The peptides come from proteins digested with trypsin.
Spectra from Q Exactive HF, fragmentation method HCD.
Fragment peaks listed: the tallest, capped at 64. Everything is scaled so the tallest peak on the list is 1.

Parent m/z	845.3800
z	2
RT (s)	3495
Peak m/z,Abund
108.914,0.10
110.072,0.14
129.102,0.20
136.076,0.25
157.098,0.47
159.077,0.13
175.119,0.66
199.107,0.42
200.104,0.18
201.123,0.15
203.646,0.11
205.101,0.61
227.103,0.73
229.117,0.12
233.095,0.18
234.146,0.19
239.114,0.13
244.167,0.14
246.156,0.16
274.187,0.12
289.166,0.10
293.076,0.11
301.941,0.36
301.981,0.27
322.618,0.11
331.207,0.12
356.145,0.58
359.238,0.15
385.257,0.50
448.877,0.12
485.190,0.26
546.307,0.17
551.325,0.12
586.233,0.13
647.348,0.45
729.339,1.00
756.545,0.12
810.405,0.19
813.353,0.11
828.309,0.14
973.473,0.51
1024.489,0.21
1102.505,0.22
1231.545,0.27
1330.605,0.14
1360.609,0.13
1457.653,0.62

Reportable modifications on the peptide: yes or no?
No, none to report.

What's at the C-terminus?
That is arginine (R).

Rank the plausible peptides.
TMPEEEYYTSQGVR
How sure: 0.99

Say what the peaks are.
{"175.119": "y1", "274.187": "y2", "331.207": "y3", "546.307": "y5", "647.348": "y6", "810.405": "y7", "973.473": "y8", "1102.505": "y9", "1231.545": "y10", "1360.609": "y11", "1457.653": "y12", "729.339": "y12^2", "233.095": "b2", "205.101": "a2", "129.102": "int(GV-CO)", "157.098": "int(GV)", "199.107": "int(PE-CO)", "227.103": "int(PE)", "356.145": "int(PEE)", "485.190": "int(PEEE)", "136.076": "immonium Y"}

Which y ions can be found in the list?
y1, y2, y3, y5, y6, y7, y8, y9, y10, y11 and y12.

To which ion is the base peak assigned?
m/z 729.339 represents y12^2, namely the last 12 residues (PEEEYYTSQGVR), charge 2+.

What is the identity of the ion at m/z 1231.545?
m/z 1231.545 = y10; the last 10 residues (EEYYTSQGVR), charge 1+.